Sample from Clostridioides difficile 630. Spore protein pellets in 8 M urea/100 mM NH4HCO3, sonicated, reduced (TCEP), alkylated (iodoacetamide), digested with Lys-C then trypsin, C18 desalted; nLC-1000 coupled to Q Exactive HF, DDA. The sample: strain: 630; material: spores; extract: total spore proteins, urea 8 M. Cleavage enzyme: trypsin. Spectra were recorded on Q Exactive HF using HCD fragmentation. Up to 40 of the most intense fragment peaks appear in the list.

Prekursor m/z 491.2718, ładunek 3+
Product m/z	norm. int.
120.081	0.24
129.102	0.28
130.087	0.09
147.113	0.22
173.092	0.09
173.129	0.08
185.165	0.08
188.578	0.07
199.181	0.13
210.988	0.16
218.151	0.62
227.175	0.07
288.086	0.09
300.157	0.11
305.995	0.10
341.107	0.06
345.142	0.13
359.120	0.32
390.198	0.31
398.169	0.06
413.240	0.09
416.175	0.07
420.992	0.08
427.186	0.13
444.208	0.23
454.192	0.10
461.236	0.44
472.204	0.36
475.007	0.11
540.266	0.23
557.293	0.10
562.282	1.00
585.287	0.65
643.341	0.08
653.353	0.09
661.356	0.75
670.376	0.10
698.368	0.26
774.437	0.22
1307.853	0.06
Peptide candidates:
* IGDDAILIVTAGDAK (prob. 99%)
Formula: C64H110N16O23
Intensity explained: 80%
Species: Clostridioides difficile
Precursor neutral mass: 1470.794 Da
Explained peaks:
562.282: y6
661.356: y7
585.287: b6
218.151: y2
461.236: y5
472.204: b5
359.120: internal-GDDA
390.198: y4
129.102: y1-H2O
698.368: b7
444.208: y5-NH3
774.437: y8
147.113: y1
345.142: internal-TAGD
199.181: internal-IL-CO
300.157: internal-DAI
454.192: b5-H2O
557.293: a6
670.376: a7
130.087: y1-NH3
413.240: internal-DAIL
173.092: internal-TA
643.341: y7-H2O
227.175: internal-IL